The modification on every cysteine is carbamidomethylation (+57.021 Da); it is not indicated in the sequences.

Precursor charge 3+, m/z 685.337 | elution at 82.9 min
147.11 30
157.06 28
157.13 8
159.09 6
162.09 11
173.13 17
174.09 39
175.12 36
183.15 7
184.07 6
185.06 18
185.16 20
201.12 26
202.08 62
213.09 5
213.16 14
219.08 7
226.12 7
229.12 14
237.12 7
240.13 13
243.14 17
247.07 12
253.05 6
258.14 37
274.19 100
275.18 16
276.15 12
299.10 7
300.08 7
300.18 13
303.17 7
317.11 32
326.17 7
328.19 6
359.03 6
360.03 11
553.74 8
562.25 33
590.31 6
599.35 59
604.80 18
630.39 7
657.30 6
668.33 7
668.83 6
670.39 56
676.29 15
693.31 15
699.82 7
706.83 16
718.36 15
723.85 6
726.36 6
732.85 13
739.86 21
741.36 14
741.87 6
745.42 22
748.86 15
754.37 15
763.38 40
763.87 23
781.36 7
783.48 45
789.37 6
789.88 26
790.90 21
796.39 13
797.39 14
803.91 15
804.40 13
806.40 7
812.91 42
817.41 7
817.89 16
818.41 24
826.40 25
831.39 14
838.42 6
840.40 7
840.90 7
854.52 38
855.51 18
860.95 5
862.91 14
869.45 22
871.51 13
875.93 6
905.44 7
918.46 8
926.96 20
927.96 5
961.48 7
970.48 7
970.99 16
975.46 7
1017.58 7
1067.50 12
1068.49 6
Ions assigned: 147.11 = y(1) +K | 276.15 = y(2) +E | 590.31 = y(5) +NTV | 657.30 = y(11)++ | 706.83 = y(12)++ +V | 763.38 = y(13)++ +I | 812.91 = y(14)++ +V | 869.45 = y(15)++ +I | 926.96 = y(16)++ +D | 970.48 = y(17)++ +S | 202.08 = b(2) +NS | 317.11 = b(3) +D | 258.14 = y(2)-H2O | 754.37 = y(13)-H2O++ | 803.91 = y(14)-H2O++ | 804.40 = y(14)-NH3++ | 860.95 = y(15)-NH3++ | 918.46 = y(16)-NH3++ | 961.48 = y(17)-H2O++ | 184.07 = b(2)-H2O | 185.06 = b(2)-NH3 | 299.10 = b(3)-H2O | 300.08 = b(3)-NH3 | 174.09 = a(2) | 328.19 = internal DIV | 970.99 = y(17)++ M+1
Suggested sequence: NSDIVIVTENIVENTVEK + a calcium ion in place of two protons (+37.947 Da) (site open) (probable, 90%)
Protein: Uncharacterized protein (DPMN_117771, A0A9D4JPL9) | Protein positions: 520-537 | Protein's organism: Dreissena polymorpha | Observed mass: 2052.989 Da

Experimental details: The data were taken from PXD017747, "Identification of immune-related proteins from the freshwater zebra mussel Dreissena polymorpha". The biological source of the sample is Dreissena polymorpha. Proteolysis was carried out with trypsin. For these measurements the instrument was Q Exactive HF.